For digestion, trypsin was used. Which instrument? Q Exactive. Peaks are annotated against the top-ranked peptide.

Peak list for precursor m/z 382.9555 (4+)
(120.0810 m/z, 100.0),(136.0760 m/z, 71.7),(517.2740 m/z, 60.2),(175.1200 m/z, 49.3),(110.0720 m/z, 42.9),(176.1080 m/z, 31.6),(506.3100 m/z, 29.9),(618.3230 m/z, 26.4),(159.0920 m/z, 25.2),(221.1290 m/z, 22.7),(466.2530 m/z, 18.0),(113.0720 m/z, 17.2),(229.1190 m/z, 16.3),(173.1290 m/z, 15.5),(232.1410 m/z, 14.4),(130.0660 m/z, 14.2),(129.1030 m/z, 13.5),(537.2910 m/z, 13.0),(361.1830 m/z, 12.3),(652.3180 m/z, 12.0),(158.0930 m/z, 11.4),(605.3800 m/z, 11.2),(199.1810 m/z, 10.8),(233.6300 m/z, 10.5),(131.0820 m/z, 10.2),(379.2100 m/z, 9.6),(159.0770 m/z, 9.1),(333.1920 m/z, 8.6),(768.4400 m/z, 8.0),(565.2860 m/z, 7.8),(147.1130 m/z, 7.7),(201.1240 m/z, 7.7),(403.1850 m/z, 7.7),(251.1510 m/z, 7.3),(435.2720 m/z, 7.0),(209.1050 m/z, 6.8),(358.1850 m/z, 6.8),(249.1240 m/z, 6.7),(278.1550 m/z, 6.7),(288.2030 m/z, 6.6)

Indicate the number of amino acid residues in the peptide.
The peptide is 14 residues long.

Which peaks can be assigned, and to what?
| m/z | ion |
|---|---|
| 175.1200 | y1 +R |
| 288.2030 | y2 +I |
| 435.2720 | y3 +F |
| 506.3100 | y4 +A |
| 605.3800 | y5 +V |
| 768.4400 | y6 +Y |
| 159.0770 | b2 +GT |
| 158.0930 | y1-NH3 |
| 131.0820 | a2 |
| 173.1290 | internal SI-CO |
| 201.1240 | internal SI |
| 209.1050 | internal HA |
| 251.1510 | internal IH |
| 379.2100 | internal IHAG |
| 403.1850 | internal HAGH |
| 110.0720 | H immonium |
| 120.0810 | F immonium |
| 136.0760 | Y immonium |

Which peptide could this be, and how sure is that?
GTSIHAGHYVAFIR
Assignment confidence: 0.99
Competing matches: none in contention